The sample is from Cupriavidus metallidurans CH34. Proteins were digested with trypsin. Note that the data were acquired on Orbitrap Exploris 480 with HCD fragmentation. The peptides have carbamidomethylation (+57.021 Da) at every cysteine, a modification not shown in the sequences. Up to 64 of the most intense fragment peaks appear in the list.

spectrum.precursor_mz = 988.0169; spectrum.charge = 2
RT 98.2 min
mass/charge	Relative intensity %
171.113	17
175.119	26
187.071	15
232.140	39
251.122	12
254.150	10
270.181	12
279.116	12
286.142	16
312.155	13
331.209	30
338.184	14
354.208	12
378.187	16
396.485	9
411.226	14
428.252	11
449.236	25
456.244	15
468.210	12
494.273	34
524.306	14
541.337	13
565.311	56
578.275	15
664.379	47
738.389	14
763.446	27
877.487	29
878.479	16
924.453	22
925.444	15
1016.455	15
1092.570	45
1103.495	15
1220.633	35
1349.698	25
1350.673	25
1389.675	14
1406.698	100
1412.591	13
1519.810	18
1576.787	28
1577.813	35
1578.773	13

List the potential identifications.
LGVEGLGEQSQNVVAYVGR
Confidence: 0.99

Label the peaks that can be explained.
y13: 1406.698
y5: 565.311
y6: 664.379
y10: 1092.570
y2: 232.140
y11: 1220.633
y4: 494.273
y3: 331.209
y8: 877.487
y15: 1576.787
y7: 763.446
y1: 175.119
y12: 1349.698
b2: 171.113
int(GVE): 286.142
b5: 456.244
int(EG): 187.071
y13-NH3: 1389.675
b3: 270.181
a5: 428.252

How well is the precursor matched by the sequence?
Using the theoretical m/z of 988.0158, one obtains an error of +1.1 ppm.

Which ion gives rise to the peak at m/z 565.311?
Assignment for m/z 565.311: y5, i.e. the last 5 residues (AYVGR), charge 1+.

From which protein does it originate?
Fumarylacetoacetate hydrolase family protein (Rmet_0020, Q1LSH0), residues 264 to 282.